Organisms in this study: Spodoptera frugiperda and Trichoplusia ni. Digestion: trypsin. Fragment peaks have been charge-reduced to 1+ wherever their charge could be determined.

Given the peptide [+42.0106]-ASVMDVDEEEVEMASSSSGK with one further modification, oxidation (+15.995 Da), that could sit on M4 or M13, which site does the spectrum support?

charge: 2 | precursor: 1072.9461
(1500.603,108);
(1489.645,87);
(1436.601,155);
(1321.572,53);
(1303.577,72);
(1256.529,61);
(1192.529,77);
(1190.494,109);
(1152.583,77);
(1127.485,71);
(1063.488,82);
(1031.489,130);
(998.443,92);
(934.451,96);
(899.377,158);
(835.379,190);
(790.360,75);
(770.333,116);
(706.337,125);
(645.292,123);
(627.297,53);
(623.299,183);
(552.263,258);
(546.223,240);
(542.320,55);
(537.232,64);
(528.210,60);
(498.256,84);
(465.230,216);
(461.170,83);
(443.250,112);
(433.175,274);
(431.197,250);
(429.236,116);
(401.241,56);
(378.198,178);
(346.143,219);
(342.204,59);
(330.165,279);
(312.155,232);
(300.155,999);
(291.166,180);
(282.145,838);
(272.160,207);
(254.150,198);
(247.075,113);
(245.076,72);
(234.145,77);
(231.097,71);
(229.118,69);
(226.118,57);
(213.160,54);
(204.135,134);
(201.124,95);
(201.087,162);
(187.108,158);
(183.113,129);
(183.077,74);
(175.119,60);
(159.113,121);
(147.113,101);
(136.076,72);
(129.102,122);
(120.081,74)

The assignment to M13 agrees with b4 at 431.197, b5 at 546.223 and y9 at 899.377, while the assignment to M4 does not. M13 bears the modification, and the peptide is [+42.0106]-ASVMDVDEEEVEM[+15.9949]ASSSSGK.

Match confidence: 99%
Annotation:
300.155 b3
282.145 b3-H2O
433.175 int. SVMD
552.263 y6
431.197 b4
546.223 b5
346.143 int. VMD
465.230 y5
272.160 a3
835.379 y9-CH4SO
623.299 y7
291.166 y3
378.198 y4
201.087 b2
187.108 y2-NH3
899.377 y9
1436.601 y14-CH4SO
204.135 y2
706.337 y8-CH4SO
645.292 b6
129.102 y1-H2O
770.333 y8
247.075 int. MD
1500.603 y14
147.113 y1
934.451 y10-CH4SO
201.124 int. EV-CO
998.443 y10
461.170 int. MDVD
1063.488 y11-CH4SO
1192.529 y12-CH4SO
183.077 b2-H2O
245.076 int. DE
1127.485 y11
229.118 int. EV
1256.529 y12
528.210 b5-H2O
1321.572 y13-CH4SO